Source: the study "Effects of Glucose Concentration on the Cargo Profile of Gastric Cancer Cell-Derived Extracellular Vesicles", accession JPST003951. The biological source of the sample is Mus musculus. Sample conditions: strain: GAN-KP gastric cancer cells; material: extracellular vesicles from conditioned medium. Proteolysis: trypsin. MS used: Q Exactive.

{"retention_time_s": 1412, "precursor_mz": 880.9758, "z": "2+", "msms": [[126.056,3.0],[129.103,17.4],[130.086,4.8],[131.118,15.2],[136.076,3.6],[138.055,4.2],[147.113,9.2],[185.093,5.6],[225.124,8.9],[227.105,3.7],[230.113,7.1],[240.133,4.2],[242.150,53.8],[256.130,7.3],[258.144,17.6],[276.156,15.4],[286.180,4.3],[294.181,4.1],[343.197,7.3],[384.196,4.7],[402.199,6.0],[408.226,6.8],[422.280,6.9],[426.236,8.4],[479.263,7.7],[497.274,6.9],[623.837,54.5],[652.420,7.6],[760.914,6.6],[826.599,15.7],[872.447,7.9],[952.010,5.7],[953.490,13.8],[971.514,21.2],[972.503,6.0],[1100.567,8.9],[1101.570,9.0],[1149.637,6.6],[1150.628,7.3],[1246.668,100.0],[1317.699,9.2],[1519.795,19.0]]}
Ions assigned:
129.103,y1-H2O
130.086,y1-NH3
147.113,y1
225.124,b2-NH3
230.113,int(QT)
242.150,b2
258.144,y2-H2O
276.156,y2
294.181,int(PPV)
343.197,b3
402.199,int(QTTA)
426.236,b4-H2O
497.274,b5-H2O
623.837,y11^2
953.490,y8
1246.668,y11
1317.699,y12
1519.795,y14
Suggested sequence: IQTTAPPVKESSFVEK, 0.99
Modifications: none
Elemental formula: C79H129N19O26
Theoretical neutral mass: 1759.9356 Da
Explained intensity: 67%
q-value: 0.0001
Source protein: NADPH--cytochrome P450 reductase (Por, P37040)
Residues: 57-72
Neutral mass: 1759.937 Da
Residues whose order the peaks leave open: I1-Q2, P6-V8, K9-V14